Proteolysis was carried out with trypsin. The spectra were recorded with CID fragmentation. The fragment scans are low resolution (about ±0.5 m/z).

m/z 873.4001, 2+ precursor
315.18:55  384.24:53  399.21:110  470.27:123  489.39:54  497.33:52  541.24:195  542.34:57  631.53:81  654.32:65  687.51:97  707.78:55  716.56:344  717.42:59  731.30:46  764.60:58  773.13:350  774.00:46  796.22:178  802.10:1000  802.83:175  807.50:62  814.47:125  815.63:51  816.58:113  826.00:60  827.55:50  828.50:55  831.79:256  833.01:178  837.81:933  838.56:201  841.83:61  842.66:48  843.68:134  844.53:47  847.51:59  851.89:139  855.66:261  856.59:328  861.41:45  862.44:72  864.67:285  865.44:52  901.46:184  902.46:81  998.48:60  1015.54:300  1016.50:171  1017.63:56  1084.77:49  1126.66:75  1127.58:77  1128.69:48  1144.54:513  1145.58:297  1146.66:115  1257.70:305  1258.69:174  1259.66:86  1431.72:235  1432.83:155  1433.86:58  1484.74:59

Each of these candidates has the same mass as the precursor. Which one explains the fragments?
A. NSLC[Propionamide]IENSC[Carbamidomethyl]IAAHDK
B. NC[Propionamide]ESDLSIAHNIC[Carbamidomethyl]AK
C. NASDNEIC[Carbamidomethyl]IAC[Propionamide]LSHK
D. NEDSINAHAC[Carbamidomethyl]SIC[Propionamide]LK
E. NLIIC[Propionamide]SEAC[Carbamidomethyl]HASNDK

A, which is NSLC[Propionamide]IENSC[Carbamidomethyl]IAAHDK.

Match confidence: strong
Matched peaks: 315.18 [b3] | 399.21 [y3] | 470.27 [y4] | 489.39 [b4] | 541.24 [y5] | 542.34 [y5 isotope] | 654.32 [y6] | 716.56 [y12^2+] | 731.30 [b6] | 773.13 [y13^2+] | 807.50 [y14-H2O^2+] | 814.47 [y7] | 815.63 [y7 isotope] | 816.58 [y14^2+] | 827.55 [b7-H2O] | 828.50 [b7-NH3] | 864.67 [prec-H2O^2+] | 901.46 [y8] | 902.46 [y8 isotope] | 998.48 [y9-NH3] | 1015.54 [y9] | 1016.50 [y9 isotope] | 1126.66 [y10-H2O] | 1127.58 [y10-NH3] | 1128.69 [y10-NH3 isotope] | 1144.54 [y10] | 1145.58 [y10 isotope] | 1257.70 [y11] | 1258.69 [y11 isotope] | 1431.72 [y12] | 1432.83 [y12 isotope] | 1484.74 [b13]